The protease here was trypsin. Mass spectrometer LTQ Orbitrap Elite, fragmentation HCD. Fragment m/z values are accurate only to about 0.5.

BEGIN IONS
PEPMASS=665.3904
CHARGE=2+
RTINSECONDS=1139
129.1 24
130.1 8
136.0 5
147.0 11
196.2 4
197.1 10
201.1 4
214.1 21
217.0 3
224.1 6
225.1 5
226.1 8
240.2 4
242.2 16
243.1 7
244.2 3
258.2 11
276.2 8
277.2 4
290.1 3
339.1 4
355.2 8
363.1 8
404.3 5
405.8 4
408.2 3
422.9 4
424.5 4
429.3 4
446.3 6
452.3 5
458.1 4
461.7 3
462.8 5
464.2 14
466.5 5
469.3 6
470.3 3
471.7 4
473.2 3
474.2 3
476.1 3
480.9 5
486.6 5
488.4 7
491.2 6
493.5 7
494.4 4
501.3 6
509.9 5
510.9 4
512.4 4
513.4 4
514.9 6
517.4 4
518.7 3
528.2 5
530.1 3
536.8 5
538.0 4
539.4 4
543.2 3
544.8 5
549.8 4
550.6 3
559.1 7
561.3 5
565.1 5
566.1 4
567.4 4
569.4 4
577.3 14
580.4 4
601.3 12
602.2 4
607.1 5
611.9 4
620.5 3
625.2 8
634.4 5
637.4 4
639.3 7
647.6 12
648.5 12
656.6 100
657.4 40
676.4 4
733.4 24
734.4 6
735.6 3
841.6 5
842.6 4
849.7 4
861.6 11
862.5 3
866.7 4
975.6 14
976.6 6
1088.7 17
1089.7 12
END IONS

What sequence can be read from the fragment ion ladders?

Precursor record: m/z 665.3904 | charge 2+ | neutral mass 1328.766 Da.

y ions read from the C-terminal end; the starting point is water plus a proton (19.018):
y1 147.0: +128.0 = K/Q
y2 276.2: +129.2 = E
y3 363.1: +86.9 = S
y4 464.2: +101.1 = T
y5 577.3: +113.1 = L/I
y6 676.4: +99.1 = V
y7 733.4: +57.0 = G
y8 861.6: +128.2 = K/Q
y9 975.6: +114.0 = N
y10 1088.7: +113.1 = L/I
From the end of the y ladder to the whole peptide (MH+): 241.1 = a gap, perhaps K/Q + L/I

In the b series, reading runs from the N-terminus and begins at a proton (1.007):
b2 242.2: +241.2 = a gap, perhaps K/Q + L/I
b3 355.2: +113.0 = L/I
b4 469.3: +114.1 = N
b ion 866.7: +397.4 = residues left unassigned

These singly charged ions give only part of the sequence: [241.2]LN(K/Q)GVLTSE(K/Q). Read L as L or I.

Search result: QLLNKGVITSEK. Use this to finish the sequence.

241.2 = QL (calculated 241.143)
The whole peptide comes to 1328.766 Da, against 1328.766 measured.

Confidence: confident, 99%
Labelled peaks:
| m/z | ion |
|---|---|
| 129.1 | y1-H2O+ |
| 147.0 | y1+ |
| 214.1 | a2+ |
| 224.1 | b2-H2O+ |
| 242.2 | b2+ |
| 258.2 | y2-H2O+ |
| 276.2 | y2+ |
| 355.2 | b3+ |
| 363.1 | y3+ |
| 452.3 | b4-NH3+ |
| 464.2 | y4+ |
| 469.3 | b4+ |
| 569.4 | a5+ |
| 577.3 | y5+ |
| 580.4 | b5-NH3+ |
| 601.3 | y11++ |
| 637.4 | b6-NH3+ |
| 656.6 | parent-H2O++ |
| 676.4 | y6+ |
| 733.4 | y7+ |
| 734.4 | y7+ 13C |
| 861.6 | y8+ |
| 862.5 | y8+ 13C |
| 866.7 | b8+ |
| 975.6 | y9+ |
| 976.6 | y9+ 13C |
| 1088.7 | y10+ |
| 1089.7 | y10+ 13C |